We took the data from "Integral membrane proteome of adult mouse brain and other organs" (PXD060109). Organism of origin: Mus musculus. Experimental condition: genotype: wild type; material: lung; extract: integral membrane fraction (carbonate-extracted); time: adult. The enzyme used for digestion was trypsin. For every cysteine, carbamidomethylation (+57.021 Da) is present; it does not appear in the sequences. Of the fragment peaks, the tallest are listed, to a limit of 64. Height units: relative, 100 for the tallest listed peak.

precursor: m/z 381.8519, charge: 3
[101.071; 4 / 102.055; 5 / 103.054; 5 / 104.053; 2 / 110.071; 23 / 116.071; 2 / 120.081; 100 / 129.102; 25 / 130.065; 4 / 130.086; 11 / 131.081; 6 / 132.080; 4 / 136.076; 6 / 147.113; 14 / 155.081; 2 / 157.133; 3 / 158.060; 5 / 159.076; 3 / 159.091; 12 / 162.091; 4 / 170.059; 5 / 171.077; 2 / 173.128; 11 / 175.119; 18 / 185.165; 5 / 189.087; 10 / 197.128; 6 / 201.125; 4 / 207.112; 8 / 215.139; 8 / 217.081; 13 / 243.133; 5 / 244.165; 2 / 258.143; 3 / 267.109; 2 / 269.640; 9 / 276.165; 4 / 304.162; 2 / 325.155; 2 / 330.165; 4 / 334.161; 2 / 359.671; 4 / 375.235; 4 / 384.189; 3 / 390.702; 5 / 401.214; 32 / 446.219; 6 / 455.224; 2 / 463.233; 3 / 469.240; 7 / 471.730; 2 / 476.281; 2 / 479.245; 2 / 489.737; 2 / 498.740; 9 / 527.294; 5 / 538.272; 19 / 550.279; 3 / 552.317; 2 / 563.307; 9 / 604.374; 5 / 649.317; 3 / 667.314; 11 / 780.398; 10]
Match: FSELEHPER
How sure: high
Molecular formula: C50H74N14O17
Theoretical neutral mass: 1142.5356 Da
Precursor mass error: -1.5 ppm
Bond coverage: 8 of 8
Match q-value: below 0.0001
Source protein: TGF-beta receptor type-2 (Tgfbr2, Q62312)
Observed mass: 1142.534 Da
Interpreted peaks: 175.119 is y1; 304.162 is y2; 401.214 is y3; 538.272 is y4; 269.640 is y4 2+; 667.314 is y5; 334.161 is y5 2+; 780.398 is y6; 390.702 is y6 2+; 455.224 is y7 2+; 498.740 is y8 2+; 384.189 is y3-NH3; 325.155 is y5-H2O 2+; 446.219 is y7-H2O 2+; 489.737 is y8-H2O 2+; 207.112 is a2; 189.087 is internal SE-CO; 215.139 is internal EL-CO; 217.081 is internal SE; 243.133 is internal EL; 267.109 is internal EH; 330.165 is internal SEL; 102.055 is immonium E; 110.071 is immonium H; 120.081 is immonium F